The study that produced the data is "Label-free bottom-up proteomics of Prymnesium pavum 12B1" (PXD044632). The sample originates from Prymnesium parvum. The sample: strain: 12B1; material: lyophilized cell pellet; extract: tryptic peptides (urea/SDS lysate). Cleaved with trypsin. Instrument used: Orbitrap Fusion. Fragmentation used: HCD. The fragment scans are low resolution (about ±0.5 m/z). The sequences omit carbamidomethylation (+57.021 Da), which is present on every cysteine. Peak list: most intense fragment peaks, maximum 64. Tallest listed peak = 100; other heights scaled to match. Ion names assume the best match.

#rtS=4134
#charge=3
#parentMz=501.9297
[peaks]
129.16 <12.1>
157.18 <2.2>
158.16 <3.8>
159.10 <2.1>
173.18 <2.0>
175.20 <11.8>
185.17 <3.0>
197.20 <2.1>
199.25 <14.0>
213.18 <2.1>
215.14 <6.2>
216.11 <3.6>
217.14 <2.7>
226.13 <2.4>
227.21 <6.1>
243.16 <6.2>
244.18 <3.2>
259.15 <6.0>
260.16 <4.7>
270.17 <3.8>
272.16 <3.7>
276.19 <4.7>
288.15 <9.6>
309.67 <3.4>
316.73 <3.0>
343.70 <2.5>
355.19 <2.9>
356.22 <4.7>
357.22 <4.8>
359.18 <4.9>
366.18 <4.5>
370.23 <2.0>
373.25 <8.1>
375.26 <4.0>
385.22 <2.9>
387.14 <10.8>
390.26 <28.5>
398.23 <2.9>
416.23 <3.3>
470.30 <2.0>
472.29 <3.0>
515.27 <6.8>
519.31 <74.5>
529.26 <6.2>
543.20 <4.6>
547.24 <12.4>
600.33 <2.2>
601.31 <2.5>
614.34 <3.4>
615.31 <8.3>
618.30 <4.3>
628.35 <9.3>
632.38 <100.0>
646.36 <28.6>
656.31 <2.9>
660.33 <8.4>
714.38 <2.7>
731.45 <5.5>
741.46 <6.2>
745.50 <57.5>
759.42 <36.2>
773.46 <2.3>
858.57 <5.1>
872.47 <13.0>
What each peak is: 157.18 y1-18, 158.16 y1-17, 175.20 y1, 243.16 b2-17, 259.15 y2-17, 276.19 y2, 357.22 b3-18, 373.25 y6^2+ or y3-17, 375.26 b3, 390.26 y3, 519.31 y4, 529.26 b5-18, 547.24 b5, 615.31 y5-17 or b11^2+, 628.35 b6-18, 632.38 y5, 646.36 b6, 741.46 b7-18, 745.50 y6, 759.42 b7, 858.57 y7, 872.47 b8
First choice: MKDGDVLLLENTR, 0.99
Mods: none
Monoisotopic mass: 1502.7763 Da
Precursor error: -6.0 ppm
Intensity explained: 71%
Cleavages seen: 9 of 12
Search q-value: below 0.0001
Source protein: Phosphoglycerate kinase (AB1Y20_022475, A0AB34JJ34)
Position in protein: 193-205
Protein's organism: Prymnesium parvum
Residues the ladder does not order: M1-D3, G4-D5